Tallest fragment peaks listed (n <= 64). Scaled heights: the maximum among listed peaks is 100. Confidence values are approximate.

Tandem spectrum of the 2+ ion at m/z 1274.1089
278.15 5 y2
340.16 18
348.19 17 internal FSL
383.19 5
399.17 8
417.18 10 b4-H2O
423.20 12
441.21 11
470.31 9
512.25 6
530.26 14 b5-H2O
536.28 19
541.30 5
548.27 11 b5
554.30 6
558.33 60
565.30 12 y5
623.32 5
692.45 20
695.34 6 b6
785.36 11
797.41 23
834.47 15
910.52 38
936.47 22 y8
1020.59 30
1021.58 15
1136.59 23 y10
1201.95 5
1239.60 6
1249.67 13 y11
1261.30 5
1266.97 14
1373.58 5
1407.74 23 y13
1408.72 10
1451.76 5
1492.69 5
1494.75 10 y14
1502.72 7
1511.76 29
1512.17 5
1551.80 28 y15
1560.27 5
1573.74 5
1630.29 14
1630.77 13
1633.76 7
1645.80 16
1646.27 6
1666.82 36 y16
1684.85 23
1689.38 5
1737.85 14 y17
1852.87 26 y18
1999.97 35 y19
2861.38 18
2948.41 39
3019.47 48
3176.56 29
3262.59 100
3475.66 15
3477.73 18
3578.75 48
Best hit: EAFSLFDADGSGTITVEELSTVMK (confident, 99%)
PTMs: none; Error: -2.6 ppm; Share of listed intensity explained: 27%; Bonds covered: 12 of 23; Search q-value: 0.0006; Protein match: EF-hand domain-containing protein (NEMVEDRAFT_v1g209417, A7SAV1); Location: 29-52; Taxon: Nematostella vectensis; Stretches of unproven order: E1-L5, G12-T13, T15-V16, E17-L19, S20-V22, M23-K24

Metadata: The sample comes from Nematostella vectensis. Proteins were cut into peptides with trypsin. The experiment used Q Exactive as its mass spectrometer. Fragment peaks have been charge-reduced to 1+ wherever their charge could be determined.